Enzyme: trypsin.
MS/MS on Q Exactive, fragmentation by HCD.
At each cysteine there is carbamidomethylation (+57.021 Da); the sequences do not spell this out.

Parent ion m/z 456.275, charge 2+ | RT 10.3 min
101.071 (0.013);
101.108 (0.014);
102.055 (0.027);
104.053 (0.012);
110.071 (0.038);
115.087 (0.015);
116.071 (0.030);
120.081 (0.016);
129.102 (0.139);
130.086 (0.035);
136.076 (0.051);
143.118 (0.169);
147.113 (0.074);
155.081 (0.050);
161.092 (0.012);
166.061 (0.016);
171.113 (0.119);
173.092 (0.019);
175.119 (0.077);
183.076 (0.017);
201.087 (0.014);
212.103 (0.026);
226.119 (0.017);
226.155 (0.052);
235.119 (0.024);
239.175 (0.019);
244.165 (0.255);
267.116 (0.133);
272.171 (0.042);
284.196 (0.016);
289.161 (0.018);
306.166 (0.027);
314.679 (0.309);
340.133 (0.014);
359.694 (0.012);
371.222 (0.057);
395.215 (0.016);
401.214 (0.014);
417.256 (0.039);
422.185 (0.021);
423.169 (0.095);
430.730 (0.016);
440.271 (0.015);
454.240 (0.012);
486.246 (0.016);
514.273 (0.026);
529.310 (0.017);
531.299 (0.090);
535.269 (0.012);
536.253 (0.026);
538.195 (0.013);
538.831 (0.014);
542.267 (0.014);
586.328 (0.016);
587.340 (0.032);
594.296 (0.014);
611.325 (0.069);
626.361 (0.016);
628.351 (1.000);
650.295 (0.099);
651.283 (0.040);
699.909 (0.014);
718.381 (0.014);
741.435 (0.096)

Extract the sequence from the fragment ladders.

The precursor has m/z 456.275 and charge 2+, which gives a neutral mass of 910.535 Da.

With water plus a proton (19.018) as the starting point, the y ladder from the C-terminus reads:
y1 175.119: +156.101 = R
y2 289.161: +114.042 = N
y3 417.256: +128.095 = K
y4 531.299: +114.043 = N
y5 628.351: +97.052 = P
y6 741.435: +113.084 = L/I
From the last y ion to the whole peptide (MH+): 170.11 = a gap (could be A + V, or G + L/I, in either order)

Here is the b series, read from the N-terminus and starting from a proton (1.007):
b2 171.113: +170.106 = a gap (could be A + V, or G + L/I, in either order)
b3 284.196: +113.083 = L/I

So far the sequence reads [gap 170.106]LPNKNR, with masses in place of the unread parts. Any L could be I.

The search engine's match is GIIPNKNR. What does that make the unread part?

170.106 Da is GI, whose residues add up to 170.106.
Calculated mass 910.535 Da; observed 910.535 Da.

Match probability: 99%
Fragment annotation:
175.119,y1
289.161,y2
417.256,y3
531.299,y4
628.351,y5
314.679,y5²⁺
741.435,y6
371.222,y6²⁺
171.113,b2
284.196,b3
514.273,y4-NH3
611.325,y5-NH3
306.166,y5-NH3²⁺
143.118,a2
212.103,int PN
454.240,int PNKN
101.108,immonium K